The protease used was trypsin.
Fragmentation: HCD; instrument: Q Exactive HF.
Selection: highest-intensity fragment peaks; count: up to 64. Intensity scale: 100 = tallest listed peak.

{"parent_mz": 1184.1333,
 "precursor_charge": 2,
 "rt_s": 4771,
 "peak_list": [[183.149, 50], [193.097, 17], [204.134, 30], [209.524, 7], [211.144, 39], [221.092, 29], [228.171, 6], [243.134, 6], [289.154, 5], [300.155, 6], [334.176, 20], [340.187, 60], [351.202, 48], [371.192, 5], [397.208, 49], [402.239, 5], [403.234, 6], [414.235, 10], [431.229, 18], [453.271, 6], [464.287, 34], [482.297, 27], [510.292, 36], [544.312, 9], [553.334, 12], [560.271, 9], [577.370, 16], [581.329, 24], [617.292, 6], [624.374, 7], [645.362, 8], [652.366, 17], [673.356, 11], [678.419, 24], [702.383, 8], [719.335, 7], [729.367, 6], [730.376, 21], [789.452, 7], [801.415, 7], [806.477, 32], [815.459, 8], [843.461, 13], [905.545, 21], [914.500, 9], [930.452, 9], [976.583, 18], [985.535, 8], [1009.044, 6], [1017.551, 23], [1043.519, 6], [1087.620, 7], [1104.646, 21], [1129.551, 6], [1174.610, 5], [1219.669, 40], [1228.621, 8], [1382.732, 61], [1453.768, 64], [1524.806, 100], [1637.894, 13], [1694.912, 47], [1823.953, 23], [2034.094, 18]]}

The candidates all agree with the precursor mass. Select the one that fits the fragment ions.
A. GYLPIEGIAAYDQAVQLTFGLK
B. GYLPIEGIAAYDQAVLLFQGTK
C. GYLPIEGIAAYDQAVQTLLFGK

Option C. How many b and y ions does each candidate match? 24 for A, 22 for B and 27 for C.

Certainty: 99%
Annotation: 183.149 = int(LP-CO), 193.097 = a2, 204.134 = y2, 211.144 = int(LP), 221.092 = b2, 243.134 = int(IE), 300.155 = int(IEG), 334.176 = b3, 340.187 = int(PIE), 351.202 = y3, 371.192 = int(EGIA), 397.208 = int(PIEG), 403.234 = a4, 431.229 = b4, 453.271 = int(LPIE), 464.287 = y4, 510.292 = int(PIEGI), 544.312 = b5, 577.370 = y5, 581.329 = int(PIEGIA), 645.362 = a6, 673.356 = b6, 678.419 = y6, 702.383 = a7, 730.376 = b7, 789.452 = y7-NH3, 806.477 = y7, 843.461 = b8, 905.545 = y8, 914.500 = b9, 976.583 = y9, 985.535 = b10, 1009.044 = y19-NH3++, 1017.551 = y19++, 1087.620 = y10-NH3, 1104.646 = y10, 1219.669 = y11, 1382.732 = y12, 1453.768 = y13, 1524.806 = y14, 1637.894 = y15, 1694.912 = y16, 1823.953 = y17, 2034.094 = y19